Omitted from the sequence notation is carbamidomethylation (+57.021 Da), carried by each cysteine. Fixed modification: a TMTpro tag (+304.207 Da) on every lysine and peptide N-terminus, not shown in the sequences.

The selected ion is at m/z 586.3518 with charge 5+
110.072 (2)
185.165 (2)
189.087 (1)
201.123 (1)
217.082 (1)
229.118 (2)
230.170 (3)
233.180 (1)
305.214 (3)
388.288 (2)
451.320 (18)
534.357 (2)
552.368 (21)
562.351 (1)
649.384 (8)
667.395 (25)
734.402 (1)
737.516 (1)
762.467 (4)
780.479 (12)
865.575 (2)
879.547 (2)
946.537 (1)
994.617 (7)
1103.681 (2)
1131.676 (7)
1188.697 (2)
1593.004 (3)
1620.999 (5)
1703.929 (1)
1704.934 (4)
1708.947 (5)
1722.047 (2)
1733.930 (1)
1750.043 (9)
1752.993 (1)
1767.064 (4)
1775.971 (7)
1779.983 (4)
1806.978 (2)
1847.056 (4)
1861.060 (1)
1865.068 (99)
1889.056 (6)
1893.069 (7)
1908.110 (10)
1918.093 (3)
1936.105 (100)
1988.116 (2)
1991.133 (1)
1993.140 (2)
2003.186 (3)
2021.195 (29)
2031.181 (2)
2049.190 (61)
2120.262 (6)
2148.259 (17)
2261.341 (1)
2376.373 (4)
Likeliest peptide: KQEHGKEDALVLDTK (confidence 99%)
Modifications: only the fixed ones
Formula: C105[13C]28H223N25[15N]8O38
Theoretical neutral mass: 2926.7234 Da
Intensity explained: 89%
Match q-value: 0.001
From protein: Protein unc-45 homolog B (UNC45B, A0A9F2WF69)
Location: 256-270
Taxon: Python bivittatus
Neutral mass: 2926.723 Da
Order not shown by the fragments: none
Peak labels:
1936.11  b9
1865.07  b8
2049.19  b10
2021.20  a10
667.40  y3
552.37  y2
451.32  y1
2148.26  b11
780.48  y4
1908.11  a9
1750.04  b7
649.38  y3-H2O
1131.68  b4
994.62  b3
2120.26  a11
1621.00  b6
762.47  y4-H2O
2376.37  b13
1847.06  b8-H2O
305.21  whole tag
1593.00  a6
1918.09  b9-H2O
1103.68  a4
1188.70  b5
110.07  H immonium
534.36  y2-H2O
1722.05  a7
229.12  internal LD
879.55  y5
865.58  b2
2031.18  b10-H2O
734.40  internal GKED
201.12  internal LD-CO
217.08  internal DT
737.52  b1
189.09  internal DT-CO
2261.34  b12
562.35  internal KE

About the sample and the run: This sample is of Python bivittatus origin. Proteins were proteolysed with trypsin. Acquisition was done on Q Exactive HF-X. Note that fragments of known charge are reported as if singly charged.